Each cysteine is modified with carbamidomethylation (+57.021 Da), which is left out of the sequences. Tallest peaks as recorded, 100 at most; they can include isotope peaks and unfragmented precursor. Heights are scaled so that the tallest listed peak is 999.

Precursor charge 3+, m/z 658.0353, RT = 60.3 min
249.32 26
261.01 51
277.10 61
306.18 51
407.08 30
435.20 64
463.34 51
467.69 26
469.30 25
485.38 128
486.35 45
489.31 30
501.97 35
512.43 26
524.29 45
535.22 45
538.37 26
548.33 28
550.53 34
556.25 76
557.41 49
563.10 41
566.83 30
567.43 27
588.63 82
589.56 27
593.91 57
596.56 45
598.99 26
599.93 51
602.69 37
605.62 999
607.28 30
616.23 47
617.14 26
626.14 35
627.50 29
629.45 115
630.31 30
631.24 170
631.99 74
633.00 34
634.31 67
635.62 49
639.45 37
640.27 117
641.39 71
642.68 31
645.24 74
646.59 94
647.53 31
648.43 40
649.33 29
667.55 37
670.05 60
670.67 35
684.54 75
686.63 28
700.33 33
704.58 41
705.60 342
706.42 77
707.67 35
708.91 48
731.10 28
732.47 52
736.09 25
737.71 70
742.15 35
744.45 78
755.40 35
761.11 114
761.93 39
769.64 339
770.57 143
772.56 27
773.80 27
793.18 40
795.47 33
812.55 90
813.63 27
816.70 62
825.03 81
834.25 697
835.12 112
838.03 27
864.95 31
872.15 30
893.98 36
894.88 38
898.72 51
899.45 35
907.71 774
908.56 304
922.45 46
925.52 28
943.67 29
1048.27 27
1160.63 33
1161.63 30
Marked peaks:
m/z 485.38: y_4
m/z 684.54: y_6
m/z 812.55: y_7
m/z 925.52: y_8
m/z 588.63: y_10^2
m/z 705.60: y_12^2
m/z 769.64: y_13^2
m/z 834.25: y_14^2
m/z 907.71: y_15^2
m/z 605.62: y_15^3
m/z 629.45: y_16^3
m/z 306.18: b_3
m/z 435.20: b_4
m/z 634.31: b_6
m/z 1160.63: b_10
m/z 825.03: y_14-H2O^2
m/z 486.35: y_4 13C
m/z 813.63: y_7 13C
m/z 1161.63: b_10 13C
Proposed sequence: SAFEQAYHLLQQAPLKK [near certain]
Modified residues: none
Calculated monoisotopic mass: 1971.0578 Da
Explained intensity: 50%
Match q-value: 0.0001
Residues the ladder does not order: H8-L9, Q12-A13, P14-K17

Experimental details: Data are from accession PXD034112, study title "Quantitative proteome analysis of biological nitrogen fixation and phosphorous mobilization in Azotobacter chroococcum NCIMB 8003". Sample details: organism: Azotobacter chroococcum; strain: NCIMB 8003; material: cells. The peptides result from digestion with trypsin. Tandem mass spectra were obtained on Orbitrap Fusion by means of CID fragmentation. Fragment m/z values are accurate only to about 0.5.